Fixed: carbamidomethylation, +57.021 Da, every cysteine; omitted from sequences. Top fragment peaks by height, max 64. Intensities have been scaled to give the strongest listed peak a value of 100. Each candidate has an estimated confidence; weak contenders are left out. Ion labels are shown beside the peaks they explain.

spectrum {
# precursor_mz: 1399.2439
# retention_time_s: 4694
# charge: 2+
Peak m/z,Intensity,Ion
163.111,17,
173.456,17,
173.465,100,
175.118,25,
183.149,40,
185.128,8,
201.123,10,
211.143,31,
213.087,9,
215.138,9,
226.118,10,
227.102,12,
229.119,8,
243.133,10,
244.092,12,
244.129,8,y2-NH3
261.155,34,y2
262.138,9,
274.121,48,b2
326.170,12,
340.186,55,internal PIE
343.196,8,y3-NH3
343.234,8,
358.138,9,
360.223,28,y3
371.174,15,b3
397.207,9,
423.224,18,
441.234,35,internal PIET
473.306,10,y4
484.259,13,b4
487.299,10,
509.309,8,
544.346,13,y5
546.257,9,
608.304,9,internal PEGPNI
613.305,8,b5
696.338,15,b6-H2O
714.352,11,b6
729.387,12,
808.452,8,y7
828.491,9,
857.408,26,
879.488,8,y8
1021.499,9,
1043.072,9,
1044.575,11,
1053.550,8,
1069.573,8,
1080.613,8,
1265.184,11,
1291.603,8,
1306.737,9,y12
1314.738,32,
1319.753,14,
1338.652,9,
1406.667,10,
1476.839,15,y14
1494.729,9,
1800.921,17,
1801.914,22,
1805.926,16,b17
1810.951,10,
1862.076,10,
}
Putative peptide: LCPIETPEGPNIGLINSLATYAIVNK, 99%
Modifications: only the fixed ones
Chemical formula: C125H205N31O39S
Calculated mass: 2796.4732 Da
Mass error: +0.0 ppm
Backbone bonds with an ion: 14 of 25
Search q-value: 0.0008
Precursor neutral mass: 2796.473 Da
Order not shown by the fragments: L1-C2, P7-I12, G13-L14, I15-S17, T20-Y21, N25-K26

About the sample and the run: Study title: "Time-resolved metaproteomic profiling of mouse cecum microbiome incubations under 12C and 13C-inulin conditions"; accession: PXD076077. Enzyme: trypsin. The mass spectrometer used was Orbitrap Fusion, with HCD as the fragmentation method.